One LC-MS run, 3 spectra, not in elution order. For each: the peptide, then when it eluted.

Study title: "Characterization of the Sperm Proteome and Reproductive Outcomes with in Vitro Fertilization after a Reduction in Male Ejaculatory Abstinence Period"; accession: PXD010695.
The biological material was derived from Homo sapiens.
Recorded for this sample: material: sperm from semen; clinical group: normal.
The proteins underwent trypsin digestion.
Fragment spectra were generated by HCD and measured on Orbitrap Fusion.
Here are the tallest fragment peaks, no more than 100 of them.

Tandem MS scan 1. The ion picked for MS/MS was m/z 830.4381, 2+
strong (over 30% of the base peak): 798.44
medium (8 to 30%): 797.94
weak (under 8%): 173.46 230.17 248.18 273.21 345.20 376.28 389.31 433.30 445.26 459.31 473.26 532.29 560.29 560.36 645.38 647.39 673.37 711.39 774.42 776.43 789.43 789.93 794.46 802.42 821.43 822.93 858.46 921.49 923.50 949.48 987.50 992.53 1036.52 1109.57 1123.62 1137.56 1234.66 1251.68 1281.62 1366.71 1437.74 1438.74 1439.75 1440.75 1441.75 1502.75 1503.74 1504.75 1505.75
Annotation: tag ion = 230.17; b1 = 345.20; y1 = 376.28; a2 = 445.26; y2-CH4SO = 459.31; b2 = 473.26; a3 = 532.29; b3 = 560.29; y3-CH4SO = 560.36; a4 = 645.38; y4-CH4SO = 647.39; b4 = 673.37; y4 = 711.39; a5 = 774.42; y5-CH4SO = 794.46; p-CH4SO++ = 798.44; b5 = 802.42; p-H2O++ = 821.43; y5 = 858.46; a6 = 921.49; y6-CH4SO = 923.50; b6 = 949.48; y6 = 987.50; b7 = 1036.52; a8 = 1109.57; y8-CH4SO = 1123.62; b8 = 1137.56; y9-CH4SO = 1251.68
Top candidate: [+229.1629]-N[+0.9840]QSLEFSTM[+15.9949]K[+229.1629] (0.99)
tR = 21.3 min

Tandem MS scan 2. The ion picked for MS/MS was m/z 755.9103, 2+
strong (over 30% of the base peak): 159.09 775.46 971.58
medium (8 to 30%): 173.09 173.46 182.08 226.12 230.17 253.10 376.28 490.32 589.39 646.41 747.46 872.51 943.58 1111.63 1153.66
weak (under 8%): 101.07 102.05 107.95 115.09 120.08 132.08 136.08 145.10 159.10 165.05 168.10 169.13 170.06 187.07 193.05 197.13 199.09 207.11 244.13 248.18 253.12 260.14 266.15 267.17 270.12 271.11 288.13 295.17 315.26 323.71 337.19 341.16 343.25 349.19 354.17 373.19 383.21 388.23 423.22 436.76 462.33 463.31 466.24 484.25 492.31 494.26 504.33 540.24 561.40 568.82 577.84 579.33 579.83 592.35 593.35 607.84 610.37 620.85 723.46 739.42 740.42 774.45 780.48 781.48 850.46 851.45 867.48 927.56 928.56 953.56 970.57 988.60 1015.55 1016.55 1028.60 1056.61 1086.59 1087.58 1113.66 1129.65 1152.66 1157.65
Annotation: immonium E = 102.05; immonium F = 120.08; immonium Y = 136.08; TA-CO internal = 145.10; immonium W = 159.09; PV-CO internal = 169.13; TA internal = 173.09; y1 = 182.08; GE internal = 187.07; PV internal = 197.13; tag ion = 230.17; y2 = 253.12; WT-CO internal = 260.14; WT-H2O internal = 270.12; WT internal = 288.13; a1 = 315.26; b1 = 343.25; y3 = 354.17; PVW internal = 383.21; a2 = 462.33; PVWT internal = 484.25; b2 = 490.32; y4 = 540.24; a3 = 561.40; b3 = 589.39; b4 = 646.41; a5 = 747.46; b5 = 775.46; b6 = 872.51; a7 = 943.58; b7-H2O = 953.56; b7 = 971.58; a8 = 1129.65; b8 = 1157.65
Top candidate: [+229.1629]-LFVGEPVWTAY (0.99)
tR = 37.0 min

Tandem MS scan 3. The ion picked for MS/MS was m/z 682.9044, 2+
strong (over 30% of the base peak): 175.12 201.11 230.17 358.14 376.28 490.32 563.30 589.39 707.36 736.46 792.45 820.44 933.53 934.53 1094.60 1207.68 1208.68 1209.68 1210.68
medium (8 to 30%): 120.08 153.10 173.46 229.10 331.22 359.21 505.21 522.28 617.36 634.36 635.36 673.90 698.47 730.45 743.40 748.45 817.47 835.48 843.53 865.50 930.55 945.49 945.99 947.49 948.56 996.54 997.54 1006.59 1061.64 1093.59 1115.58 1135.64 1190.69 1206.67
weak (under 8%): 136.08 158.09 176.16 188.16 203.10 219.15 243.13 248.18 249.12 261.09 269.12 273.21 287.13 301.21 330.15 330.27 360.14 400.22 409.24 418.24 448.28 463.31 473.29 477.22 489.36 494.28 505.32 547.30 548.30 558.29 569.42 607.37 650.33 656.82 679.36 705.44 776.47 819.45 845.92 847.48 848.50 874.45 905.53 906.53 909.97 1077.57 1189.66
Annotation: immonium Y = 136.08; y1-NH3 = 158.09; y1 = 175.12; tag ion = 230.17; y2-NH3 = 287.13; a1 = 331.22; b1 = 359.21; y3-NH3 = 400.22; a2 = 494.28; b2 = 522.28; a3 = 607.37; y5 = 617.36; b3 = 635.36; p-H2O++ = 673.90; y6 = 730.45; b4 = 748.45; b5-H2O = 817.47; b5 = 835.48; y7 = 843.53; b6-H2O = 930.55; b6 = 948.56; y8 = 1006.59; b7 = 1061.64; b8 = 1190.69
Top candidate: [+229.1629]-EYLISLLER (0.99)
tR = 33.7 min